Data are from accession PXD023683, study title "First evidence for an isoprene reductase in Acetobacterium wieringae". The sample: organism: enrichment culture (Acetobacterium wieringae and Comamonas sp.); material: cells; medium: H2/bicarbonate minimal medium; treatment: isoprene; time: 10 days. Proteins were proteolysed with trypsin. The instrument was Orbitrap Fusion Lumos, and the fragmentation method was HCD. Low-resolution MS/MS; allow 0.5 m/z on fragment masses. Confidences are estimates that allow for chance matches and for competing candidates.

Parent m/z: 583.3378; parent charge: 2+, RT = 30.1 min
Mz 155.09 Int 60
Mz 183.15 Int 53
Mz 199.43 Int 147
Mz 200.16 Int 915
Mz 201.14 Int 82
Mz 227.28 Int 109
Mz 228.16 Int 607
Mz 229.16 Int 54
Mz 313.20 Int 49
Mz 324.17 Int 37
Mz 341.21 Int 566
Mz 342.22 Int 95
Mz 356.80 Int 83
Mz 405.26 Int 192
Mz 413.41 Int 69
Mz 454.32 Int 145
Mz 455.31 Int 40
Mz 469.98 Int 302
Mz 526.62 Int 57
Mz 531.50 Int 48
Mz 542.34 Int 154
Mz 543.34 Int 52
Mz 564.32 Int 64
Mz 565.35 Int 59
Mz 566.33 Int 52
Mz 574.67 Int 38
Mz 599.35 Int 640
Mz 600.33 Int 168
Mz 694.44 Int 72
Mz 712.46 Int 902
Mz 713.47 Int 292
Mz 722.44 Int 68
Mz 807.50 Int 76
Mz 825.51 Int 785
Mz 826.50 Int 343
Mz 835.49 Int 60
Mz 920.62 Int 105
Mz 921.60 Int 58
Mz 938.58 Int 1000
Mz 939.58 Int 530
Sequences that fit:
* NILILGHGGSGK | 0.99
Mods: none
Monoisotopic mass: 1164.6615 Da
Error: -0.4 ppm
Assigned peaks: 200.16: a2 | 228.16: b2 | 313.20: a3 | 324.17: b3-NH3 | 341.21: b3 | 356.80: y8(2+) | 405.26: y5 | 413.41: y9(2+) | 454.32: b4 | 455.31: b4 13C | 469.98: y10(2+) | 542.34: y6 | 543.34: y6 13C | 599.35: y7 | 600.33: y7 13C | 694.44: y8-H2O | 712.46: y8 | 713.47: y8 13C | 807.50: y9-H2O | 825.51: y9 | 826.50: y9 13C | 920.62: y10-H2O | 938.58: y10 | 939.58: y10 13C